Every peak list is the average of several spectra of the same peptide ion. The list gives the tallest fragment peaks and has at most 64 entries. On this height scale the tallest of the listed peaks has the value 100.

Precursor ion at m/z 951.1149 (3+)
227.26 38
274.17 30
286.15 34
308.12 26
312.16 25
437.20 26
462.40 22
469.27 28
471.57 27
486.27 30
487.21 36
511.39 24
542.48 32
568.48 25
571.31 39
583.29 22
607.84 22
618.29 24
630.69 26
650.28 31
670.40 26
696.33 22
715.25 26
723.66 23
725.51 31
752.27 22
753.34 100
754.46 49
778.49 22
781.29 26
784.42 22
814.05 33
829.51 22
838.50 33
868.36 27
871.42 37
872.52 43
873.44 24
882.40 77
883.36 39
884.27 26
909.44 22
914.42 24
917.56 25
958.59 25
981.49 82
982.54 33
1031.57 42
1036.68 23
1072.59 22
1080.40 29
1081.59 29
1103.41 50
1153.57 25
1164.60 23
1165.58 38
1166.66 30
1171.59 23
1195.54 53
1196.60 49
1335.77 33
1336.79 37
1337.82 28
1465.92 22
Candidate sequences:
- EGVITVEDGTGLQDELDVVEGMQFDR, 80%
- EGVITVEEGSGLENELDVVEGMQFDR, 10%
Interpreted peaks (best match): y3 at 437.20; y5 at 696.33; y6 at 753.34; y7 at 882.40; y8 at 981.49; y9 at 1080.40; y10 at 1195.54; b3 at 286.15; b12 at 1171.59; b13(2+) at 650.28; b12-18 at 1153.57; y6+i at 754.46; y7+i at 883.36; y8+i at 982.54; y10+i at 1196.60

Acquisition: Source organism: Escherichia coli. These are HCD spectra. Low-resolution MS/MS; allow 0.5 m/z on fragment masses.